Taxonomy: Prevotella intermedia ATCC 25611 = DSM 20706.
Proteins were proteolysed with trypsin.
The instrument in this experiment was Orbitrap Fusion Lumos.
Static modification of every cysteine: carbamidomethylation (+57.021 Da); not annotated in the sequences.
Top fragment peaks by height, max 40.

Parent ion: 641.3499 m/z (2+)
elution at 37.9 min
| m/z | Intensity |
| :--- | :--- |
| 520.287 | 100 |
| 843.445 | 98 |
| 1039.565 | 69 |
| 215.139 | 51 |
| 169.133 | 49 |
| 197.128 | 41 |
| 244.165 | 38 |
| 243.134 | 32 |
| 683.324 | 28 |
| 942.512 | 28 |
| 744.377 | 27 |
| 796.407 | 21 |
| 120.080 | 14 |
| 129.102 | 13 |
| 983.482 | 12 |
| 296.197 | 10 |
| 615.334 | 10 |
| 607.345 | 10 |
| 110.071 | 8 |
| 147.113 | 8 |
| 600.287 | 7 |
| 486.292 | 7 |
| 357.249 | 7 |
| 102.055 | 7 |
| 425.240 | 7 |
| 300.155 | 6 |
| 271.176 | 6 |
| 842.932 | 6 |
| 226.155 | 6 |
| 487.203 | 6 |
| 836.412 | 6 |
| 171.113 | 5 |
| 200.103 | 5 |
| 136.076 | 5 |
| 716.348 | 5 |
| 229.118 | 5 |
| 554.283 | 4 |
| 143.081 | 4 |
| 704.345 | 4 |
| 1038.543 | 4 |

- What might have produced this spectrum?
  1. IEPVVEEELPK: 99%

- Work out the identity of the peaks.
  {"102.055": "imm. E", "129.102": "y1-H2O", "147.113": "y1", "169.133": "internal PV-CO", "197.128": "internal PV", "215.139": "a2", "226.155": "y2-H2O", "229.118": "internal VE", "243.134": "b2", "244.165": "y2", "296.197": "internal PVV", "357.249": "y3", "425.240": "internal EPVV", "486.292": "y4", "487.203": "internal VEEE", "520.287": "y9++", "554.283": "internal PVVEE", "615.334": "y5", "683.324": "internal PVVEEE", "744.377": "y6", "796.407": "b7", "843.445": "y7", "942.512": "y8", "1038.543": "b9", "1039.565": "y9"}

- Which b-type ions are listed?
  b2, b7 and b9.

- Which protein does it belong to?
  Putative zinc-ribbon domain-containing protein (PIOMA14_I_0614, A0A0S3UHY0), residues 94 to 104; it is shared, with other genes numbering 4.

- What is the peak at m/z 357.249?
  That's y3 at m/z 357.249, in other words the last 3 residues (LPK), charge 1+.

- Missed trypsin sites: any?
  The peptide contains none.